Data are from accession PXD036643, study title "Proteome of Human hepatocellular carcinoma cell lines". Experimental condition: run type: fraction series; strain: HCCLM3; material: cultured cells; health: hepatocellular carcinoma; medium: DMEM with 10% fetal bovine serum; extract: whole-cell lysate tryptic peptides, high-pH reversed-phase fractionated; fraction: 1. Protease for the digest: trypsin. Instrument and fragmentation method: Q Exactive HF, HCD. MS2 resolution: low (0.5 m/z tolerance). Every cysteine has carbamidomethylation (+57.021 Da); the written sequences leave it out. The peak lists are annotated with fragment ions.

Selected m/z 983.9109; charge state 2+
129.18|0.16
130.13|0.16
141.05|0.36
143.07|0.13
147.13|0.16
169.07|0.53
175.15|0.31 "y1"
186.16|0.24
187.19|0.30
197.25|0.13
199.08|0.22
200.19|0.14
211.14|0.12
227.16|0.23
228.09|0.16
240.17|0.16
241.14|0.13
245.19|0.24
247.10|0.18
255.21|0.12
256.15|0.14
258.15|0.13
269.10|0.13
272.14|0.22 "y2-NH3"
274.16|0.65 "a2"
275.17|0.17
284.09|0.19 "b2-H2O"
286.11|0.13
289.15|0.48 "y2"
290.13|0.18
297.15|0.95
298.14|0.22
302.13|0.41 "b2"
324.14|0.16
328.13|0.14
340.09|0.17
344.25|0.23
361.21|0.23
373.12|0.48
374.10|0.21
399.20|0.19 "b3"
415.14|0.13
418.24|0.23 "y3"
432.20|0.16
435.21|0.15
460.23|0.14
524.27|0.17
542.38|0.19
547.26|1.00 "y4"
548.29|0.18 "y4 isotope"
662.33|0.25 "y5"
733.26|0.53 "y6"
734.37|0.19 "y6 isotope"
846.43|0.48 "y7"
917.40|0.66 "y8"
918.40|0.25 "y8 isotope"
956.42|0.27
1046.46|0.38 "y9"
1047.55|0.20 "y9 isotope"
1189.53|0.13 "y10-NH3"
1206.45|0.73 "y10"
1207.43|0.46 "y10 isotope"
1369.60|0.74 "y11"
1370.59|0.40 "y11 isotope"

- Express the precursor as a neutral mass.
  1965.807 Da = 2 × (m/z − 1.00728).

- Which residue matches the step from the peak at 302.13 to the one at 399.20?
  Gap 97.07: proline (P), residue mass 97.05.

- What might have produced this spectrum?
  DWPAQYCEALADEENR
Confidence in the match: 0.99

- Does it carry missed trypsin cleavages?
  Count: 0.